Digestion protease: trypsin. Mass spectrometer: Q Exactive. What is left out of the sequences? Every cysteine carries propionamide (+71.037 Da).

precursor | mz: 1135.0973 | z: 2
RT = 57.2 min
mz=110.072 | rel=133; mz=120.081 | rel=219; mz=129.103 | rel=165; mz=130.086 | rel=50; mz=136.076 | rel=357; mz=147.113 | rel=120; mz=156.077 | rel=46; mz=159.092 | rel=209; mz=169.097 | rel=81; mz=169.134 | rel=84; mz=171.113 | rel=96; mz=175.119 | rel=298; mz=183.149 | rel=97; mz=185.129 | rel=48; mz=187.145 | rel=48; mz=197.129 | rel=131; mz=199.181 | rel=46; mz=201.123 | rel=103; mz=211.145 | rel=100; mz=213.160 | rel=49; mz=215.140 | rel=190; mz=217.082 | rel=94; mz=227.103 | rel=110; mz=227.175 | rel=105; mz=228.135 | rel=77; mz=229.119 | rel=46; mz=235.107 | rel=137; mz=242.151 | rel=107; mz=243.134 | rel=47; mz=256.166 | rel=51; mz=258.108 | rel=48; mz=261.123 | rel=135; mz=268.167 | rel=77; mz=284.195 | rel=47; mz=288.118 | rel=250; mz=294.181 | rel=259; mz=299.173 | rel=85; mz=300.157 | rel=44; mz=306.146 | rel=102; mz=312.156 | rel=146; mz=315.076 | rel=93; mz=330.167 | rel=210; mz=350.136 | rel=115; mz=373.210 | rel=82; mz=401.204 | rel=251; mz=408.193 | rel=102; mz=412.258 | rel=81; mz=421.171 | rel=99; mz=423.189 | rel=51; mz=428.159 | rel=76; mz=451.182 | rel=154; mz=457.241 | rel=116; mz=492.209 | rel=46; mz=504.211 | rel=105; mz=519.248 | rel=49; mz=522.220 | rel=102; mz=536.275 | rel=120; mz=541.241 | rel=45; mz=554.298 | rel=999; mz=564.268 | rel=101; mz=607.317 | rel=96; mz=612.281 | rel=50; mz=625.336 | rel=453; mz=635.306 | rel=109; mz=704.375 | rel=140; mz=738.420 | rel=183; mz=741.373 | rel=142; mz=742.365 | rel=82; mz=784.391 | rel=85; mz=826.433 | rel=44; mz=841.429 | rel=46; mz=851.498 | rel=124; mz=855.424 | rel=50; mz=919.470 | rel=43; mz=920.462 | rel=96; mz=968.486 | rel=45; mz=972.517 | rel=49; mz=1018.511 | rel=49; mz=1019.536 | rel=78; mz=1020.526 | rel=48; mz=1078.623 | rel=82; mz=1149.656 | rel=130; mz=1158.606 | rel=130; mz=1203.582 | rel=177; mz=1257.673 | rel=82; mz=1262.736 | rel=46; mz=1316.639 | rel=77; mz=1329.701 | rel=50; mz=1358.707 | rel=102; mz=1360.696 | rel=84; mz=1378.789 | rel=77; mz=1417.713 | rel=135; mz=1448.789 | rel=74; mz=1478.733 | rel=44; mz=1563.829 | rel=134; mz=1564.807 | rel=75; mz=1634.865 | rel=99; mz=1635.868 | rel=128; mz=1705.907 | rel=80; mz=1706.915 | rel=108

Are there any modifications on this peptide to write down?
Modifications to report: none.

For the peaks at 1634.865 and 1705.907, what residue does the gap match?
Between the peaks lies a gap of 71.042, matching alanine (A), for which the residue mass is 71.037.

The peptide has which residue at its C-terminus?
Lysine, symbol K.

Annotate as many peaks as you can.
  120.081 F immonium
  129.103 y_1-H2O
  130.086 y_1-NH3
  136.076 Y immonium
  147.113 y_1
  169.097 int(AP)
  185.129 int(IA)
  187.145 a_2
  197.129 b_2-H2O
  199.181 int(LL-CO)
  201.123 int(DI-CO)
  215.140 b_2
  217.082 int(TD)
  227.175 int(LL)
  228.135 int(NL)
  229.119 int(DI)
  235.107 int(AY)
  258.108 int(AAD)
  261.123 int(PY)
  288.118 int(TDA)
  294.181 y_2
  299.173 int(IAN)
  300.157 int(ADI)
  306.146 int(AYA)
  312.156 b_3-H2O
  330.167 b_3
  350.136 int(DAY)
  373.210 a_4
  401.204 b_4
  408.193 int(PYF)
  421.171 int(DAYA)
  451.182 int(TDAY)
  457.241 y_3
  536.275 a_5
  554.298 y_4
  564.268 b_5
  625.336 y_5
  635.306 b_6
  738.420 y_6
  851.498 y_7
  1078.623 y_9
  1149.656 y_10
  1262.736 y_11
  1448.789 y_13
  1563.829 y_14
  1634.865 y_15
  1635.868 y_15 M+1
  1705.907 y_16
  1706.915 y_16 M+1

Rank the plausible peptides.
ITDAYAADADIANLLLAPYFK (0.99)

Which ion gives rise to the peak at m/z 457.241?
The ion at m/z 457.241 is y_3, corresponding to the last 3 residues (YFK), charge 1+.

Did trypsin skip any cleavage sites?
No.